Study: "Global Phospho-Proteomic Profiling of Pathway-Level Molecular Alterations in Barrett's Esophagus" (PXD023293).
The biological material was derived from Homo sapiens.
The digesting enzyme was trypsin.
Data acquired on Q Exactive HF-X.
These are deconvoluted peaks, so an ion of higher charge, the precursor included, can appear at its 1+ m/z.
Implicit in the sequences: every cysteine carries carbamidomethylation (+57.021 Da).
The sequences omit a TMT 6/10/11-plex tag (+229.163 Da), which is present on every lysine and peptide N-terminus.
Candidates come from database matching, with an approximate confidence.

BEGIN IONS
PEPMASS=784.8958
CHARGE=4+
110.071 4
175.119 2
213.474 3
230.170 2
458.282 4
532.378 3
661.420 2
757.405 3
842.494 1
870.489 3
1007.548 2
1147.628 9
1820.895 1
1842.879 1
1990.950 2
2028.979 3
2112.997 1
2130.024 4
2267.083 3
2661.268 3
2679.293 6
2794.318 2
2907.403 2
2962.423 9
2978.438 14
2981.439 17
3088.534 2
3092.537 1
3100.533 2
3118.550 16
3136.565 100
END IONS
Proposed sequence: LDQGNLHTSVSSAQGQDAAQSEEKR, carrying a sodium ion in place of a proton (+21.982 Da) at an undetermined site, probability 0.40
Ion assignments: precursor 3136.565, y8 1147.628, y23 2679.293, y18 2130.024, imm(H) 110.071, b2 458.282, y19 2267.083, b6 870.489, y23-H2O 2661.268, y2 532.378, b5 757.405, y17 2028.979, y24 2794.318, intact tag 230.170, y1 175.119, y3 661.420, b7 1007.548, y18-NH3 2112.997, a6 842.494, y15 1842.879